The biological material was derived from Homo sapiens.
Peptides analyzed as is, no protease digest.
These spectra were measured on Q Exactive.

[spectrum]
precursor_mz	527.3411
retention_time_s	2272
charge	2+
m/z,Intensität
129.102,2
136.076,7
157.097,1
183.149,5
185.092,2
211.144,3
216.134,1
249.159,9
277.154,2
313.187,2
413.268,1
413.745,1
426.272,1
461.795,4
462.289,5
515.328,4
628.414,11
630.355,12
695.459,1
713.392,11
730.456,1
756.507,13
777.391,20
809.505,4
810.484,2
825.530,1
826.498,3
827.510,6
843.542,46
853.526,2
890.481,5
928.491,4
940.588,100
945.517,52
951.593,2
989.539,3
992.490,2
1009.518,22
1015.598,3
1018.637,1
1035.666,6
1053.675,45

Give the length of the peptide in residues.
Residue count: 9.

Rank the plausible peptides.
LPSKIRINL
Estimated confidence: 0.99
Not ruled out: none

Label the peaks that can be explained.
157.097 (int(PS-CO)), 183.149 (a_2), 185.092 (int(PS)), 211.144 (b_2), 216.134 (int(SK)), 313.187 (int(PSK)), 413.268 (y_7-H2O++), 426.272 (b_4), 461.795 (b_8++), 462.289 (y_8-NH3++), 515.328 (y_4), 628.414 (y_5), 695.459 (b_6), 756.507 (y_6), 825.530 (y_7-H2O), 843.542 (y_7), 940.588 (y_8), 1053.675 (precursor)

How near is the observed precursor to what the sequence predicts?
The m/z calculates to 527.3426, so the error is -2.8 ppm.

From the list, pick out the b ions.
b2, b4, b6 and b8.

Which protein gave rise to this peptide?
Transcription factor E2F6 (E2F6, O75461), residues 36 to 44.

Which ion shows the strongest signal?
The peak at m/z 940.588 belongs to y_8, i.e. the last 8 residues (PSKIRINL), charge 1+.